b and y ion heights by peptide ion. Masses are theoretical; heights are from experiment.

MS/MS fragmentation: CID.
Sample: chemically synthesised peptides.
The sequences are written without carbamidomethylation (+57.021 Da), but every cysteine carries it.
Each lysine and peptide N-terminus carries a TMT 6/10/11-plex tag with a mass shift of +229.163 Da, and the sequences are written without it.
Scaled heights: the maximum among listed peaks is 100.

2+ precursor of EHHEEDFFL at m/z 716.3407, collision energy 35
279.170 2 y2
359.213 2 b1
381.690 5 b4^2
446.212 5 b5^2
496.272 7 b2
503.725 60 b6^2
577.259 100 b7^2
633.331 7 b3
650.793 59 b8^2
670.308 1 y5
762.373 6 b4
891.416 4 b5
936.410 3 y7
1006.443 6 b6
1073.469 2 y8
1153.511 4 b7

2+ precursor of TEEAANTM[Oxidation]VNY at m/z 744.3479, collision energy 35
296.124 25 y2
331.218 1 b1
395.193 15 y3
460.260 6 b2
542.228 13 y4
589.303 19 b3
643.276 18 y5
660.340 21 b4
731.377 40 b5
757.319 12 y6
828.356 12 y7
845.420 43 b6
899.393 9 y8
946.468 25 b7
1028.435 4 y9
1093.503 55 b8
1157.478 1 y10
1192.572 100 b9

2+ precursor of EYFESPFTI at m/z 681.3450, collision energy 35
233.150 9 y2
359.213 2 b1
477.271 62 y4
522.276 12 b2
564.303 29 y5
669.345 9 b3
693.345 3 y6
798.387 29 b4
885.419 100 b5
1129.540 26 b7
1230.588 3 b8

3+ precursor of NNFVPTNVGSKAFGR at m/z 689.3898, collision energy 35
232.140 3 y2
344.213 16 b1
379.209 8 y3
404.256 5 y5^2
447.772 11 y6^2
450.246 11 y4
458.256 26 b2
476.282 11 y7^2
525.817 13 y8^2
582.838 16 y9^2
605.324 68 b3
633.362 16 y10^2
681.888 50 y11^2
704.393 100 b4
731.422 29 y12^2
804.957 21 y13^2
807.504 8 y5
808.962 24 b11^2
844.480 26 b12^2
861.978 37 y14^2
894.536 11 y6
902.493 11 b6
918.014 39 b13^2
946.525 34 b14^2
951.557 32 y7
1016.536 13 b7
1050.626 5 y8
1115.605 3 b8
1164.669 5 y9
1265.716 3 y10
1362.769 39 y11
1461.838 3 y12

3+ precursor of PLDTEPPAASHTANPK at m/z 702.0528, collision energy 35
327.223 1 b1
376.276 21 y1
440.307 26 b2
448.761 11 y6^2
473.328 98 y2
492.277 5 y7^2
527.796 3 y8^2
555.334 53 b3
563.314 3 y9^2
587.371 36 y3
611.841 4 y10^2
656.382 8 b4
658.409 82 y4
660.367 100 y11^2
673.351 21 b11^2
723.875 47 b12^2
724.888 12 y12^2
759.456 72 y5
775.412 13 y13^2
785.424 97 b5
816.415 72 b14^2
832.926 2 y14^2
864.941 4 b15^2
882.477 5 b6
889.468 2 y15^2
896.515 9 y6
983.547 6 y7
1050.567 9 b8
1054.584 2 y8
1121.604 17 b9
1125.621 1 y9
1208.636 23 b10
1222.674 1 y10
1319.727 1 y11

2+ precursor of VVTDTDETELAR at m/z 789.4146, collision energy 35
246.156 1 y2
329.239 36 b1
359.240 15 y3
428.307 24 b2
488.283 3 y4
529.355 10 b3
589.330 33 y5
644.382 100 b4
718.373 80 y6
745.429 11 b5
833.400 6 y7
860.456 75 b6
934.448 92 y8
989.499 25 b7
1049.475 12 y9
1090.547 5 b8
1150.522 33 y10
1219.589 20 b9
1249.591 56 y11
1332.673 9 b10
1403.710 13 b11

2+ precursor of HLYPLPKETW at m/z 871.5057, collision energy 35
367.229 27 b1
480.313 42 b2
643.377 66 b3
654.416 6 b7^2
688.395 2 y9^2
718.937 19 b8^2
740.429 3 b4
769.461 23 b9^2
792.445 8 y4
853.513 31 b5
889.498 37 y5
1002.582 6 y6
1099.635 100 y7
1262.698 52 y8
1375.782 19 y9

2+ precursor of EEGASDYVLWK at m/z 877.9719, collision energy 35
359.213 12 b1
376.276 31 y1
488.255 21 b2
545.277 9 b3
562.355 49 y2
616.314 10 b4
675.439 41 y3
703.346 10 b5
774.508 15 y4
818.373 100 b6
937.571 68 y5
981.436 22 b7
1052.598 12 y6
1080.505 35 b8
1139.630 17 y7
1193.589 40 b9
1210.667 6 y8
1267.688 19 y9
1379.668 15 b10
1396.731 7 y10

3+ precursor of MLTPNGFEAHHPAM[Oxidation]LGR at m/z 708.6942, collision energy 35
232.140 1 y2
330.679 1 y6^2
345.224 2 y3
361.211 5 b1
399.208 7 y7^2
467.737 9 y8^2
474.295 8 b2
492.260 3 y4
503.256 11 y9^2
563.297 4 y5
575.342 24 b3
641.311 6 y11^2
660.350 100 y6
664.337 65 b10^2
669.822 4 y12^2
672.395 4 b4
726.844 2 y13^2
732.866 99 b11^2
775.370 5 y14^2
781.393 5 b12^2
786.438 6 b5
797.409 39 y7
816.911 6 b13^2
825.894 5 y15^2
843.460 14 b6
882.436 6 y16^2
890.429 6 b14^2
934.468 9 y8
946.971 3 b15^2
975.482 7 b16^2
990.528 6 b7
1005.505 3 y9
1119.571 19 b8
1134.547 1 y10
1190.608 38 b9
1327.667 11 b10

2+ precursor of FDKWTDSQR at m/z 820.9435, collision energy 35
303.178 2 y2
377.239 5 b1
390.210 68 y3
492.266 35 b2
505.237 3 y4
568.829 1 b5^2
575.314 75 y7^2
606.284 2 y5
626.342 16 b6^2
632.828 3 y8^2
669.858 5 b7^2
733.888 15 b8^2
792.363 38 y6
849.523 5 b3
1035.603 5 b4
1149.621 42 y7
1251.677 100 b6
1264.648 5 y8
1338.709 1 b7
1466.768 9 b8

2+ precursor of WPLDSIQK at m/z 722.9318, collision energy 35
376.276 22 y1
410.242 1 y5^2
416.250 82 b1
466.784 1 y6^2
504.334 9 y2
513.302 2 b2
515.311 6 y7^2
617.418 5 y3
626.386 6 b3
704.450 76 y4
741.413 93 b4
819.477 10 y5
828.445 8 b5
932.561 3 y6
941.529 8 b6
1029.614 100 y7
1069.588 6 b7